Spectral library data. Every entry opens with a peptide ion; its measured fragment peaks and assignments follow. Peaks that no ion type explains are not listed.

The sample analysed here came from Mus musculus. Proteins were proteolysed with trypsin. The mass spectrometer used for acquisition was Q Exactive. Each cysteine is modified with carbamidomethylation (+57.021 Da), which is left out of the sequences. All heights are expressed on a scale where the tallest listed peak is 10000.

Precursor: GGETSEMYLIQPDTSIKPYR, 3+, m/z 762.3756
<pre>
1) 101.071 [1659] Q immonium
2) 102.055 [3647] E immonium
3) 104.053 [735] M immonium
4) 115.050 [2617] b2
5) 136.076 [3064] Y immonium
6) 161.092 [465] TS-CO internal
7) 171.076 [1632] TS-H2O internal
8) 175.119 [1082] y1
9) 185.092 [775] PD-CO internal
10) 187.071 [1138] GE internal
11) 189.087 [938] TS internal
12) 199.071 [677] SE-H2O internal
13) 199.180 [1337] LI-CO internal
14) 213.087 [2139] PD internal
15) 216.097 [539] a3
16) 217.082 [1560] SE internal
17) 226.118 [533] QP internal
18) 227.175 [699] LI internal
19) 231.097 [1100] ET internal
20) 242.150 [1473] IQ internal
21) 244.093 [1849] b3
22) 249.159 [1986] YL-CO internal
23) 261.090 [865] EM internal
24) 267.116 [1555] MY-CO internal
25) 270.108 [572] GET-H2O internal
26) 277.154 [2917] YL internal
27) 288.119 [549] GET internal
28) 295.111 [2417] MY internal
29) 300.119 [1229] ETS-H2O internal
30) 314.134 [470] PDT internal
31) 318.129 [750] ETS internal
32) 327.129 [545] b4-H2O
33) 345.140 [874] b4
34) 348.122 [1191] SEM internal
35) 355.234 [513] LIQ internal
36) 390.238 [554] YLI internal
37) 406.142 [607] EMY-H2O internal
38) 408.194 [1704] MYL internal
39) 424.153 [859] EMY internal
40) 432.750 [724] y7++
41) 435.234 [3484] y3
42) 538.790 [2869] y9++
43) 563.329 [1620] y4
44) 593.814 [2053] y10-H2O++
45) 594.309 [2561] y10-NH3++
46) 642.347 [455] PDTSIK internal
47) 676.413 [684] y5
48) 864.493 [3125] y7
49) 979.519 [820] y8
50) 1059.549 [514] y9-NH3
51) 1076.572 [10000] y9
52) 1187.608 [1092] y10-NH3
53) 1204.631 [2144] y10
54) 1317.715 [1304] y11
</pre>
Certainty: very high, 99%

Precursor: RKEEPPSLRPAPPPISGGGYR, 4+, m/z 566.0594
<pre>
1) 102.055 [131] E immonium
2) 112.087 [276] R-NH3 immonium
3) 136.076 [731] Y immonium
4) 145.061 [170] SG internal
5) 157.108 [184] y1-H2O
6) 158.092 [287] y1-NH3
7) 175.119 [642] y1
8) 259.104 [201] SGGG internal
9) 320.674 [563] b5++
10) 321.156 [197] y2-NH3
11) 365.207 [211] b9+++
12) 369.200 [124] b6++
13) 378.177 [177] y3-NH3
14) 395.204 [142] y3
15) 414.245 [240] b3
16) 421.238 [1467] b11+++
17) 435.198 [201] y4-NH3
18) 452.225 [503] y4
19) 453.589 [2053] b12+++
20) 485.940 [117] b13+++
21) 486.273 [134] b13+++ isotope
22) 492.221 [218] y5-NH3
23) 509.246 [1191] y5
24) 515.293 [189] a4
25) 543.288 [650] b4
26) 547.308 [469] b9++
27) 578.267 [133] y6-H2O
28) 579.252 [197] y6-NH3
29) 596.278 [3850] y6
30) 631.353 [10000] b11++
31) 679.880 [428] b12++
32) 709.362 [879] y7
33) 806.414 [1346] y8
34) 811.443 [307] y16++
35) 903.466 [164] y9
</pre>
Certainty: very high, 99%